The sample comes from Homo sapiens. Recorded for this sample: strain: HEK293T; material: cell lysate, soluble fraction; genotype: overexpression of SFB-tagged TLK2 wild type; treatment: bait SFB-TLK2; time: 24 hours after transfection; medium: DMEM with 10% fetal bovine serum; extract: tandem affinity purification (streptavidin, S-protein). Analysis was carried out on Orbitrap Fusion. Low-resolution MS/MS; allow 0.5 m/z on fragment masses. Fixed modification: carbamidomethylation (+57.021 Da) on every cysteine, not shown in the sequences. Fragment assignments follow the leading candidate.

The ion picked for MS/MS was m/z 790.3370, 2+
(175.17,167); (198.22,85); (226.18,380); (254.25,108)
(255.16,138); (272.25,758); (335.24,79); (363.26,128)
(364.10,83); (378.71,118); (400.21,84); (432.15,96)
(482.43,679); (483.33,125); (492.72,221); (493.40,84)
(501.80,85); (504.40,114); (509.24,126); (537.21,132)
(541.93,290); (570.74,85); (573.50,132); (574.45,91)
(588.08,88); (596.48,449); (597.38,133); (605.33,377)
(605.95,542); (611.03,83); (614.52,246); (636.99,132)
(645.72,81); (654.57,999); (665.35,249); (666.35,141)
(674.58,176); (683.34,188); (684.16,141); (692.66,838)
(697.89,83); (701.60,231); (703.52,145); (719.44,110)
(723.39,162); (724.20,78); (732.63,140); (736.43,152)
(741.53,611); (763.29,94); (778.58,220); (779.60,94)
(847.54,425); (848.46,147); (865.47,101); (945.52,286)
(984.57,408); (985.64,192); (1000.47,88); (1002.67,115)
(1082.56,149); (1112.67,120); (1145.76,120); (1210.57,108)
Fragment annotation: 175.17 b2 or y1, 254.25 b3-H2O or y2-H2O, 255.16 y2-NH3 or b3-NH3, 272.25 y2 or b3, 400.21 b4, 482.43 y4, 483.33 y4 isotope, 537.21 b5, 596.48 y5, 597.38 y5 isotope, 605.95 b11-H3PO4^2 or y10-H3PO4^2, 654.57 b12-H3PO4^2 or y11-H3PO4^2, 703.52 y11^2 or b12^2, 719.44 b7-H3PO4, 741.53 precursor-H3PO4^2, 778.58 y7-H3PO4, 779.60 y7-H3PO4 isotope, 945.52 y8-H3PO4, 984.57 b8, 985.64 b8 isotope, 1000.47 b9-H3PO4, 1082.56 y9-H3PO4, 1210.57 b11-H3PO4 or y10-H3PO4
Candidate sequences:
- SSPQHS[Phospho]LS[Phospho]NPLPR	99%
Calculated monoisotopic mass: 1578.6593 Da
Mass error: +0.1 ppm
Matched intensity: 49%
Bond coverage: 4 of 12
Source protein: Serine/threonine-protein kinase tousled-like 2 (TLK2, Q86UE8)
Residues: 110-122
Species: Homo sapiens
Observed mass: 1578.659 Da